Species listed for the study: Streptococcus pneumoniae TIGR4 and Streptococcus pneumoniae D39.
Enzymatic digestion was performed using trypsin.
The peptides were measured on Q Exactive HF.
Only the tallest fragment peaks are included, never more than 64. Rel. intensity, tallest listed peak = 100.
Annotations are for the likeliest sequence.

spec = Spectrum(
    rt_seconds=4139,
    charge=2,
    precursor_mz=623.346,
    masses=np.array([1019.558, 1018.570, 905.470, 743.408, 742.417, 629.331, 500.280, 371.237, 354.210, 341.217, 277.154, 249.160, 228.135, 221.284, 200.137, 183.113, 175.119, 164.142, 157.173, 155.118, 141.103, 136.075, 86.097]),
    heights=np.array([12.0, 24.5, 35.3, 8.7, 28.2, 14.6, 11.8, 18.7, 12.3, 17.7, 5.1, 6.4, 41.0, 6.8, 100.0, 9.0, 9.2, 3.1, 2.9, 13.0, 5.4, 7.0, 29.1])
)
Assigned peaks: imm(L/I) at 86.097; imm(Y) at 136.075; y(1) at 175.119; a(2) at 200.137; b(2) at 228.135; int. LY-CO at 249.160; int. LY at 277.154; b(3) at 341.217; y(3)-NH3 at 354.210; y(3) at 371.237; y(4) at 500.280; y(5) at 629.331; y(6) at 742.417; y(7) at 905.470; y(8) at 1018.570
Sequence: NILYLEEPVR
P(correct): 99%
PTMs: none | Formula: C57H92N14O17 | Calculated mass: 1244.6765 Da | Share of listed intensity explained: 86% | Cleavages seen: 7 of 9 | Protein: Ribulose-5-phosphate reductase (tarJ, Q8DPI3) | Location: 312-321 | Observed mass: 1244.677 Da | Order not fixed by the main ion series: N1-I2, P8-V9